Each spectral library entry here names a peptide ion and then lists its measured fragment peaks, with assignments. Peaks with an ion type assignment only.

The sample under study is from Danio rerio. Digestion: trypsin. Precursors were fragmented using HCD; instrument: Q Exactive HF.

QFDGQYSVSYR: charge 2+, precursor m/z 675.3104
120.081 24 Imm-F
136.076 12 Imm-Y
175.119 69 y1
248.139 35 a2
258.124 13 b2-H2O
259.109 26 b2-NH3
301.114 15 internal-DGQ
338.182 12 y2
373.151 17 b3-H2O
374.134 28 b3-NH3
425.216 46 y3
430.172 13 b4-H2O
431.157 21 b4-NH3
448.183 15 b4
524.285 26 y4
559.217 12 b5-NH3
611.317 76 y5
774.381 100 y6
902.442 16 y7
942.433 11 y8-NH3
959.464 51 y8
1074.487 94 y9
1221.549 17 y10
Probability: 0.99

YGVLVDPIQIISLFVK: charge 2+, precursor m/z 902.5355
136.076 7 Imm-Y
147.113 6 y1
185.165 16 internal-VL-CO
213.160 15 internal-VL
221.093 42 b2
246.181 6 y2
270.182 17 internal-GVL
292.166 6 a3
320.161 100 b3
328.188 11 internal-LVD
339.203 12 internal-PIQ
369.250 8 internal-GVLV
393.250 8 y3
405.250 22 a4
433.245 40 b4
447.261 4 internal-SLFV
452.288 9 internal-PIQI
454.229 6 internal-DPIQ
504.319 14 a5
506.336 4 y4
532.314 8 b5
565.372 8 internal-PIQII
579.371 7 y10 2+
593.368 21 y5
636.885 4 y11 2+
647.342 10 b6
652.403 6 internal-PIQIIS
706.452 16 y6
819.534 11 y7
947.596 16 y8
1060.677 6 y9
1157.732 94 y10
1272.759 91 y11
1371.828 45 y12
1484.915 13 y13
Probability: 0.99

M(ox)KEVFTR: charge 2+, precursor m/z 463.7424
120.081 16 Imm-F
158.092 5 y1-NH3
175.120 15 y1
212.140 24 b2-CH4SO
213.146 6 b2-CH4SO 13C
259.141 4 y2-NH3
276.138 12 b2
276.168 6 y2
341.182 5 b3-CH4SO
390.225 7 y6 2+
405.180 10 b3
406.211 3 y3-NH3
423.234 46 y3
431.744 26 parent-CH4SO 2+
455.232 4 parent-NH3 2+
522.305 51 y4
633.336 10 y5-H2O
651.348 100 y5
779.444 18 y6
Probability: 0.99

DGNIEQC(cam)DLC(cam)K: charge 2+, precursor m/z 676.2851
129.103 58 y1-H2O
147.113 52 y1
173.056 26 b2
287.100 97 b3
307.143 39 y2
695.284 32 y5
823.356 31 y6
952.388 100 y7
1065.476 33 y8
Probability: 0.99

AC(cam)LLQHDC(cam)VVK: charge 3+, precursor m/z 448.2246
110.072 54 Imm-H
129.103 100 y1-H2O
130.087 35 y1-NH3
147.113 52 y1
173.129 46 y3 2+
232.076 21 b2
246.182 10 y2
434.213 16 y7-H2O 2+
434.702 22 y7-NH3 2+
499.757 13 y8 2+
556.302 18 y9 2+
636.315 12 y10 2+
757.369 24 y6
868.404 10 y7-NH3
885.421 10 y7
Probability: 0.99

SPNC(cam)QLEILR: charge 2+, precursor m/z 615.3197
157.098 58 a2
175.119 100 y1
185.092 50 b2
282.109 21 b3-NH3
288.204 23 y2
401.287 24 y3
571.804 80 y9 2+
643.414 55 y5
771.470 40 y6
931.508 78 y7
1045.547 65 y8
Probability: 0.99